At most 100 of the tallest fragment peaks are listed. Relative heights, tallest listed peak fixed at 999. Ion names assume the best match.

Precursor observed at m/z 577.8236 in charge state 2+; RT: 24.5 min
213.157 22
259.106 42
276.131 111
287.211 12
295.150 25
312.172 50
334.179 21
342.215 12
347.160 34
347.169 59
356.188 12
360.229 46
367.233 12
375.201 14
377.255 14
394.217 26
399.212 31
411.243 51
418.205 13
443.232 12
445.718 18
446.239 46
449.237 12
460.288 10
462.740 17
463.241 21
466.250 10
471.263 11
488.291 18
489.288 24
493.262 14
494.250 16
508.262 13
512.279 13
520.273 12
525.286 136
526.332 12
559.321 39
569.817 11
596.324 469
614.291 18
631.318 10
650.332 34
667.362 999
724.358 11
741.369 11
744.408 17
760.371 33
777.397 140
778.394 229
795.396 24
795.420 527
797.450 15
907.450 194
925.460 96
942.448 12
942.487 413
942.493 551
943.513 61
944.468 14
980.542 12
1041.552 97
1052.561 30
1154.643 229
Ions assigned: 312.172 [y2] | 411.243 [y3] | 525.286 [y4] | 596.324 [y5] | 667.362 [y6] | 334.179 [y6++] | 795.420 [y7] | 942.493 [y8] | 1041.552 [y9] | 213.157 [b2] | 360.229 [b3] | 488.291 [b4] | 559.321 [b5] | 744.408 [b7] | 980.542 [b9] | 295.150 [y2-NH3] | 394.217 [y3-NH3] | 508.262 [y4-NH3] | 650.332 [y6-NH3] | 778.394 [y7-NH3] | 925.460 [y8-NH3] | 463.241 [y8-NH3++] | 342.215 [b3-H2O] | 471.263 [b4-NH3] | 460.288 [a4] | 1154.643 [precursor] | 276.131 [int. FQ] | 347.169 [int. FQA] | 356.188 [int. AANV] | 375.201 [int. VFQ] | 418.205 [int. FQAA] | 446.239 [int. VFQA]
Possible sequences:
1. LVFQAANVHR | very high, 99%
PTMs: none | Calculated mass: 1153.6356 Da | Intensity explained: 76% | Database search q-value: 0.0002 | Source protein: Biotin synthase (bioB, B8H640) | Protein positions: 28-37 | Protein's organism: Caulobacter vibrioides | Termini: one end was not made by the enzyme | Order not shown by the fragments: none

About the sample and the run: Sample organism: Caulobacter vibrioides NA1000. Recorded for this sample: strain: NA1000; medium: PYE. The protease used was trypsin. Data were collected on timsTOF Pro.